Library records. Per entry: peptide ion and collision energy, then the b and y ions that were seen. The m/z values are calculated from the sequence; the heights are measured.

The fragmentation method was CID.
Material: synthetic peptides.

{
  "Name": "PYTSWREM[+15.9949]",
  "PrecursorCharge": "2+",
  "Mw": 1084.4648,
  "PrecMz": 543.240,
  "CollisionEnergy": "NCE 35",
  "peak_list": [[825.356, 999, "y6"], [724.308, 320, "y5"], [261.123, 300, "b2"], [362.171, 160, "b3"], [637.276, 150, "y4"], [451.197, 120, "y3"], [460.717, 120, "b7++"], [920.426, 110, "b7"], [413.182, 100, "y6++"], [988.419, 100, "y7"], [791.383, 80, "b6"], [449.203, 50, "b4"], [166.053, 40, "y1"], [494.713, 40, "y7++"], [362.658, 30, "y5++"], [635.282, 30, "b5"], [295.096, 20, "y2"], [396.195, 20, "b6++"]]
}

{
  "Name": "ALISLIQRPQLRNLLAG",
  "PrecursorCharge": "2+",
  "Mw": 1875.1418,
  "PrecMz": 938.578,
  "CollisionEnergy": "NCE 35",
  "peak_list": [[981.584, 999, "y9"], [895.572, 719, "b8"], [901.062, 599, "b16++"], [1120.684, 330, "b10"], [752.460, 280, "b13++"], [865.544, 200, "b15++"], [498.329, 190, "b5"], [695.438, 180, "b12++"], [809.002, 180, "b14++"], [1233.768, 180, "b11"], [756.473, 120, "y7"], [846.518, 120, "y15++"], [739.471, 110, "b7"], [385.245, 100, "b4"], [746.460, 100, "y13++"], [789.976, 100, "y14++"], [643.389, 90, "y6"], [903.060, 90, "y16++"], [611.413, 80, "b6"], [569.346, 70, "y10++"], [884.531, 70, "y8"], [617.388, 50, "b11++"], [633.375, 40, "y11++"], [1137.685, 40, "y10"], [689.917, 30, "y12++"], [992.625, 30, "b9"], [1265.744, 30, "y11"], [1378.828, 30, "y12"], [298.213, 20, "b3"], [487.287, 20, "y5"], [496.816, 20, "b9++"], [1389.869, 20, "b12"]]
}

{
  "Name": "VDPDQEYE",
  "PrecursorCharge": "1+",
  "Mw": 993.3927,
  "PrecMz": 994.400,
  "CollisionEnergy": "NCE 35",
  "peak_list": [[780.305, 999, "y6"], [847.347, 909, "b7"], [684.284, 440, "b6"], [555.241, 80, "b5"], [568.225, 40, "y4"], [895.332, 20, "y7"]]
}

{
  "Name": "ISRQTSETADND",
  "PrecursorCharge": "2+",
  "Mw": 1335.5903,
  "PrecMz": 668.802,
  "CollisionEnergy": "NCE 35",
  "peak_list": [[802.405, 999, "b7"], [974.490, 957, "b9"], [602.284, 802, "b11++"], [903.453, 591, "b8"], [1089.517, 577, "b10"], [535.199, 478, "y5"], [586.331, 380, "b5"], [545.262, 324, "b10++"], [248.088, 183, "y2"], [751.274, 183, "y7"], [434.152, 155, "y4"], [357.224, 141, "b3"], [363.115, 141, "y3"], [485.283, 70, "b4"], [487.749, 70, "b9++"], [980.380, 70, "y9"], [673.363, 56, "b6"], [401.706, 42, "b7++"], [852.322, 42, "y8"], [201.123, 28, "b2"], [568.744, 14, "y10++"], [612.260, 14, "y11++"]]
}

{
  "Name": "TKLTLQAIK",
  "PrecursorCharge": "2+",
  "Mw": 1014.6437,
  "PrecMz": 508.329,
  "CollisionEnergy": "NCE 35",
  "peak_list": [[786.508, 999, "y7"], [673.424, 460, "y6"], [230.150, 270, "b2"], [869.545, 170, "b8"], [343.234, 160, "b3"], [572.377, 110, "y5"], [457.805, 100, "y8++"], [444.282, 70, "b4"], [459.293, 70, "y4"], [756.461, 70, "b7"], [331.234, 50, "y3"], [557.366, 50, "b5"], [685.424, 40, "b6"], [260.197, 30, "y2"], [147.113, 20, "y1"], [378.734, 20, "b7++"], [393.758, 10, "y7++"], [435.276, 10, "b8++"]]
}

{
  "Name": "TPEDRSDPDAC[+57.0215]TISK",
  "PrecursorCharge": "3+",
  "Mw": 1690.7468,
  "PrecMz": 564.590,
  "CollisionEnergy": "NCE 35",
  "peak_list": [[401.172, 999, "b7++"], [891.424, 703, "y8"], [747.330, 678, "y13++"], [446.216, 333, "y8++"], [795.857, 271, "y14++"], [682.809, 185, "y12++"], [801.337, 185, "b7"], [507.212, 173, "b9++"], [679.344, 173, "y6"], [608.307, 86, "y5"], [794.371, 74, "y7"], [542.731, 62, "b10++"], [199.108, 49, "b2"], [448.277, 37, "y4"], [547.245, 37, "y10++"], [625.296, 37, "y11++"], [234.145, 25, "y2"], [622.746, 25, "b11++"], [686.310, 25, "b6"], [729.812, 25, "b13++"], [773.328, 25, "b14++"], [300.143, 12, "b5++"], [328.150, 12, "b3"], [443.177, 12, "b4"], [449.699, 12, "b8++"]]
}

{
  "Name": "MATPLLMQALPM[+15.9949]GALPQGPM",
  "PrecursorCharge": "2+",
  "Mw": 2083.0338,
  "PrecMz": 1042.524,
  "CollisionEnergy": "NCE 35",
  "peak_list": [[1014.475, 999, "y10"], [1070.574, 649, "b10"], [529.244, 310, "y5"], [1555.804, 310, "b15"], [1127.559, 190, "y11"], [957.490, 120, "b9"], [1326.654, 100, "y13"], [642.328, 90, "y6"], [1442.720, 70, "b14"], [1198.596, 60, "y12"], [758.394, 50, "b7"], [1457.695, 50, "y14"], [627.353, 30, "b6"], [886.453, 30, "b8"], [1314.662, 20, "b12"], [1570.779, 20, "y15"], [1780.916, 20, "y17"], [1837.937, 20, "b18"], [770.387, 10, "y8"]]
}